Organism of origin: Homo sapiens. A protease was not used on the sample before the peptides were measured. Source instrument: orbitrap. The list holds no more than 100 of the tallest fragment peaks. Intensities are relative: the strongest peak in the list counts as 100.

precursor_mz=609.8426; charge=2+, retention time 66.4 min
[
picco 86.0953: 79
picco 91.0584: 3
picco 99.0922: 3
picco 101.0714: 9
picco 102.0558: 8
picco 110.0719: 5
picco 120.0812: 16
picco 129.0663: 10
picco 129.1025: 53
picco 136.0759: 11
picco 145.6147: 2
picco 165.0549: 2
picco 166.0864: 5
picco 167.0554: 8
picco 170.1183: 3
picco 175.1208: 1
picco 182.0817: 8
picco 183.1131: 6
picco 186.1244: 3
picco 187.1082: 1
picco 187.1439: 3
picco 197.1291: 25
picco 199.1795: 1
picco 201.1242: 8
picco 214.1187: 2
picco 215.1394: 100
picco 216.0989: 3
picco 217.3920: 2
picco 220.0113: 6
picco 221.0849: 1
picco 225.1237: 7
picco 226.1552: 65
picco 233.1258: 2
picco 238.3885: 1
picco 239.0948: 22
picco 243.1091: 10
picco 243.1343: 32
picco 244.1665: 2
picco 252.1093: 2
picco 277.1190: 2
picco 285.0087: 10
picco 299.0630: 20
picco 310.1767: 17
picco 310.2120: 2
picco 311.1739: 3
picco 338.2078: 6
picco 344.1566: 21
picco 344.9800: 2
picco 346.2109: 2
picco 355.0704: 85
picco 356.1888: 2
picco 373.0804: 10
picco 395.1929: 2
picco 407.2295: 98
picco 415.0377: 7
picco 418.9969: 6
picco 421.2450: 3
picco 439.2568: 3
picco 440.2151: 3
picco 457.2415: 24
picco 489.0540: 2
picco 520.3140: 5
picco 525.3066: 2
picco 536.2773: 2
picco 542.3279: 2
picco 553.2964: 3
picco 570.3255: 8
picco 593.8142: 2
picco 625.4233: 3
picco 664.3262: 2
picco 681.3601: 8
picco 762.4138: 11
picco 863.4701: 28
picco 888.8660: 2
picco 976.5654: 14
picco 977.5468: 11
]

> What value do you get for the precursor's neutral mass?
(m/z − 1.00728) × 2 = 1217.671 Da.

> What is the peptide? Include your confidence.
EIITNQIPKY [99%]

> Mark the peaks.
86.0953: imm. L/I | 101.0714: imm. Q | 102.0558: a1+ | 136.0759: imm. Y | 182.0817: y1+ | 215.1394: a2+ | 216.0989: int(TN) | 225.1237: b2-H2O+ | 226.1552: int(PK) | 243.1091: int(NQ) | 243.1343: b2+ | 310.1767: y2+ | 338.2078: b3-H2O+ | 344.1566: int(TNQ) | 407.2295: y3+ | 439.2568: b4-H2O+ | 457.2415: int(ITNQ) | 520.3140: y4+ | 553.2964: b5-H2O+ | 681.3601: b6-H2O+ | 762.4138: y6+ | 863.4701: y7+